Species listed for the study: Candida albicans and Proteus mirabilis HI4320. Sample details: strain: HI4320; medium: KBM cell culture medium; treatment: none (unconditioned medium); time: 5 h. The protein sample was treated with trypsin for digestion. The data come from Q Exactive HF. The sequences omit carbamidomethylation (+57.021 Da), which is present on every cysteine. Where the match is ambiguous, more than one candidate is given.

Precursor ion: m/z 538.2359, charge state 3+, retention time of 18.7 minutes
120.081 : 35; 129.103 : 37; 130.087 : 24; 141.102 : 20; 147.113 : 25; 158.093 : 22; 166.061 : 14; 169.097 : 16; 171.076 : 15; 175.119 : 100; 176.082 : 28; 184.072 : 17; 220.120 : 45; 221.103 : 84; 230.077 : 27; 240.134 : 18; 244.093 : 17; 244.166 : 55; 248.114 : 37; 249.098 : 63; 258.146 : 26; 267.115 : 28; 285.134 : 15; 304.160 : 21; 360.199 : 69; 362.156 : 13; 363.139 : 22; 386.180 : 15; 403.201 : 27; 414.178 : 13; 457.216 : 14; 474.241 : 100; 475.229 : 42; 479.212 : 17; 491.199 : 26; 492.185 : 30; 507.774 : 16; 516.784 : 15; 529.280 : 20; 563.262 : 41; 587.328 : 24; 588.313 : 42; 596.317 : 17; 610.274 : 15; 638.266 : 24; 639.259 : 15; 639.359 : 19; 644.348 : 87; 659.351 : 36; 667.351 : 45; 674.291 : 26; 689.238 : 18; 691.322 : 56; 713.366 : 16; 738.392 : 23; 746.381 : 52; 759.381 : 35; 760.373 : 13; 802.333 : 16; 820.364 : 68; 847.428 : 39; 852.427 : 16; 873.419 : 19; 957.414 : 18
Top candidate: QHNEFHEQCVER - 0.99
PTMs: only the fixed ones; Monoisotopic mass: 1611.6848 Da; Precursor mass error: +0.6 ppm; Share of listed intensity explained: 32%; Protein's organism: Proteus mirabilis; Measured neutral mass: 1611.686 Da
Fragment assignments:
120.081 : 35 <immonium F>; 129.103 : 37 <unknown>; 130.087 : 24 <unknown>; 141.102 : 20 <unknown>; 147.113 : 25 <unknown>; 158.093 : 22 <y1-17>; 166.061 : 14 <unknown>; 169.097 : 16 <unknown>; 171.076 : 15 <unknown>; 175.119 : 100 <y1>; 176.082 : 28 <unknown>; 184.072 : 17 <unknown>; 220.120 : 45 <unknown>; 221.103 : 84 <unknown>; 230.077 : 27 <unknown>; 240.134 : 18 <unknown>; 244.093 : 17 <unknown>; 244.166 : 55 <unknown>; 248.114 : 37 <b2-18>; 249.098 : 63 <b2-17>; 258.146 : 26 <unknown>; 267.115 : 28 <unknown>; 285.134 : 15 <unknown>; 304.160 : 21 <y2>; 360.199 : 69 <unknown>; 362.156 : 13 <b3-18>; 363.139 : 22 <b3-17>; 386.180 : 15 <unknown>; 403.201 : 27 <unknown>; 414.178 : 13 <int EFH>; 457.216 : 14 <unknown>; 474.241 : 100 <unknown>; 475.229 : 42 <unknown>; 479.212 : 17 <y7^2>; 491.199 : 26 <b4-18>; 492.185 : 30 <b4-17>; 507.774 : 16 <unknown>; 516.784 : 15 <unknown>; 529.280 : 20 <unknown>; 563.262 : 41 <y4>; 587.328 : 24 <unknown>; 588.313 : 42 <unknown>; 596.317 : 17 <unknown>; 610.274 : 15 <unknown>; 638.266 : 24 <b5-18>; 639.259 : 15 <b5-17>; 639.359 : 19 <unknown>; 644.348 : 87 <unknown>; 659.351 : 36 <unknown>; 667.351 : 45 <unknown>; 674.291 : 26 <y10^2>; 689.238 : 18 <unknown>; 691.322 : 56 <y5>; 713.366 : 16 <unknown>; 738.392 : 23 <unknown>; 746.381 : 52 <unknown>; 759.381 : 35 <unknown>; 760.373 : 13 <unknown>; 802.333 : 16 <unknown>; 820.364 : 68 <y6>; 847.428 : 39 <unknown>; 852.427 : 16 <unknown>; 873.419 : 19 <unknown>; 957.414 : 18 <y7>
Probable second peptide in the scan: NDTSALDGQR, 2+, precursor 538.75. Ions: b2 230.077, y3 360.199, y4 475.229, y5 588.313, y6 659.351, y7 746.381, y8 847.428